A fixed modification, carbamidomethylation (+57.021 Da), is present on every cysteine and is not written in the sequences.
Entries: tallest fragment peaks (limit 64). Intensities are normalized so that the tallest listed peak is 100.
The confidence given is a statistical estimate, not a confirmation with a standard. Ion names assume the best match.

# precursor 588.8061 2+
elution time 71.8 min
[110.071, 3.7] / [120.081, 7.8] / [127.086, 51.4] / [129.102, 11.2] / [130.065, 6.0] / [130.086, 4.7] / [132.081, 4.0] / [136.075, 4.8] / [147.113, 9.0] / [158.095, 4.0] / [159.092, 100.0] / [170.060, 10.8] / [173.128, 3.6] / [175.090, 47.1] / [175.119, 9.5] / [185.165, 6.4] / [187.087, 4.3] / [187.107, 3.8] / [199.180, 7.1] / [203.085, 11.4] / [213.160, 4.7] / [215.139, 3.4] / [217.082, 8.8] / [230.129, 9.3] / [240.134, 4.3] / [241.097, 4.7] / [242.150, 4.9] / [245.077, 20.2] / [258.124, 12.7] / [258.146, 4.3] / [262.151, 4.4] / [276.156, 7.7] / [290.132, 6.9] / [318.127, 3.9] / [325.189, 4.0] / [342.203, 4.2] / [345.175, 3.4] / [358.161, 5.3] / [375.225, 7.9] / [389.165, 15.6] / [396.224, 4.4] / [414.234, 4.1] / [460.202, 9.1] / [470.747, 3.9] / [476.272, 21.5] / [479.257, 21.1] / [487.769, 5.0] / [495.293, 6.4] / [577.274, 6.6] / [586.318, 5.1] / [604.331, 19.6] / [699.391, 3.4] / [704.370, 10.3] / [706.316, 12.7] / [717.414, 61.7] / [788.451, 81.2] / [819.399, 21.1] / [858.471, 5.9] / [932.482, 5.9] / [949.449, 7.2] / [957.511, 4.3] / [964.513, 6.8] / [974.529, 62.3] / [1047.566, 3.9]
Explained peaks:
y1-H2O 129.102
y1-NH3 130.086
y1 147.113
W immonium 159.092
a2 175.090
b2 203.085
WA-CO internal 230.129
LQ internal 242.150
WA internal 258.124
y2-H2O 258.146
y2 276.156
MW-CO internal 290.132
MW internal 318.127
y3 375.225
b3 389.165
ALQT internal 414.234
b4 460.202
y4 476.272
y8-NH3 2+ 479.257
y8 2+ 487.769
y5-H2O 586.318
y5 604.331
y6 717.414
y7 788.451
y8-NH3 957.511
y8 974.529
Hits:
#1 AMWALQTVEK: 99%
PTMs: none
Chemical formula: C53H85N13O15S
Intensity explained: 65%
Cleavage: one end was not made by the enzyme
Residues whose order the peaks leave open: A1-M2

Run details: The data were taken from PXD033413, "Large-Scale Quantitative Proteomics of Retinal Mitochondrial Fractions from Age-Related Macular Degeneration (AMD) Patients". Material from Homo sapiens was analysed. Recorded for this sample: material: retinal pigment epithelium, organelle-enriched fraction; clinical group: early AMD (Minnesota Grading System stage 2). Digested with trypsin. The data come from Orbitrap Fusion Lumos.